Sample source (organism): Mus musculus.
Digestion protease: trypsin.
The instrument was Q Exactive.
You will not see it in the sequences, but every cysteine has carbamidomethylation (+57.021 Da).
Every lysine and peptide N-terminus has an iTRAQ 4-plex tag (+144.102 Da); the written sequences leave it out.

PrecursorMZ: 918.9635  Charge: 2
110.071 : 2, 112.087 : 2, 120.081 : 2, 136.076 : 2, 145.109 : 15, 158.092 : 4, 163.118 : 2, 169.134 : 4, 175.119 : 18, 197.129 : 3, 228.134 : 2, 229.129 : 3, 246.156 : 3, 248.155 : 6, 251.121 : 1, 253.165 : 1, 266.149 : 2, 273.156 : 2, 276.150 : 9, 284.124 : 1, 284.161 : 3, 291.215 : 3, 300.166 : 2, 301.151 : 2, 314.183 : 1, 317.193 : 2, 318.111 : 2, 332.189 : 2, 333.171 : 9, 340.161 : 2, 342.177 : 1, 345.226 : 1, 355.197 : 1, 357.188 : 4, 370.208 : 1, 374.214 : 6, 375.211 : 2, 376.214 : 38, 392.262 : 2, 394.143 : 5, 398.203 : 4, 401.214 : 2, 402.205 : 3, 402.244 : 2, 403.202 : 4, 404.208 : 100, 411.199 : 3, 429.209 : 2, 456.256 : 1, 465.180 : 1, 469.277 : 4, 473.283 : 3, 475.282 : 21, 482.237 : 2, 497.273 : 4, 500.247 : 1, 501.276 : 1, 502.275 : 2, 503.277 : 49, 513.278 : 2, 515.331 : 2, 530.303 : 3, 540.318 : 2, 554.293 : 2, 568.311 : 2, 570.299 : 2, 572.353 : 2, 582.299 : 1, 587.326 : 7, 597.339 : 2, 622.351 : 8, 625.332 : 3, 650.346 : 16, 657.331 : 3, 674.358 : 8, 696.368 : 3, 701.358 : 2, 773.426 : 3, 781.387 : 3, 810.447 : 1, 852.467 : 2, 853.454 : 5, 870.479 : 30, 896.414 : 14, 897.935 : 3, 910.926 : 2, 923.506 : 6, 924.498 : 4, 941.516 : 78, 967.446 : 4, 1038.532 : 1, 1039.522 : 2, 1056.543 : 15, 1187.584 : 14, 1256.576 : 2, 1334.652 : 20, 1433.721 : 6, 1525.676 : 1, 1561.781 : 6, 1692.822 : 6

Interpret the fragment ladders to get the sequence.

Converting the precursor at m/z 918.9635 (2+) to neutral mass gives 1835.912 Da.

y ladder, read from the C-terminal end, beginning with water plus a proton (19.018):
y1 175.119: +156.101 = R
y2 246.156: +71.037 = A
y3 317.193: +71.037 = A
y4 374.214: +57.021 = G
y5 473.283: +99.069 = V
y6 530.303: +57.020 = G
y7 587.326: +57.023 = G
y8 674.358: +87.032 = S
y9 773.426: +99.068 = V
y10 870.479: +97.053 = P
y11 941.516: +71.037 = A
y12 1056.543: +115.027 = D
y13 1187.584: +131.041 = M
y14 1334.652: +147.068 = F
y15 1433.721: +99.069 = V
y? 1561.781: +128.060 = a gap, perhaps Q, or A + G
From the final y ion to the full peptide (MH+): 275.14 = M with the terminal +144.10

Reading from the N-terminal end, the b series starts at a proton (1.007):
b1 276.150: +275.143 = M with the terminal +144.10
b2 333.171: +57.021 = G
b3 404.208: +71.037 = A
b4 503.277: +99.069 = V
b5 650.346: +147.069 = F
b6 781.387: +131.041 = M
b7 896.414: +115.027 = D
b8 967.446: +71.032 = A

Sequence matched: MGAVFMDAPVSGGVGAAR (theoretical mass 1835.914 Da).

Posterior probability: 0.99
Explained peaks: imm R-NH3 112.087, imm F 120.081, whole tag 145.109, y1-NH3 158.092, PV-CO internal 169.134, y1 175.119, PV internal 197.129, GAV internal 228.134, y2-NH3 229.129, y2 246.156, a1 248.155, PVS-H2O internal 266.149, b1 276.150, DAP internal 284.124, PVS internal 284.161, y3-NH3 300.166, VSGG internal 301.151, y3 317.193, MDA internal 318.111, b2 333.171, APVS internal 355.197, y4-NH3 357.188, y4 374.214, a3 376.214, FMD internal 394.143, PVSGG internal 398.203, b3 404.208, y5-NH3 456.256, FMDA internal 465.180, y5 473.283, a4 475.282, PVSGGV internal 497.273, b4 503.277, y6-NH3 513.278, y6 530.303, y7-NH3 570.299, y7 587.326, a5 622.351, b5 650.346, y8-NH3 657.331, y8 674.358, y9 773.426, b6 781.387, y10-H2O 852.467, y10-NH3 853.454, y10 870.479, b7 896.414, y11-H2O 923.506, y11-NH3 924.498, y11 941.516, b8 967.446, y12-H2O 1038.532, y12-NH3 1039.522, y12 1056.543, y13 1187.584, y14 1334.652, y15 1433.721, y17 1561.781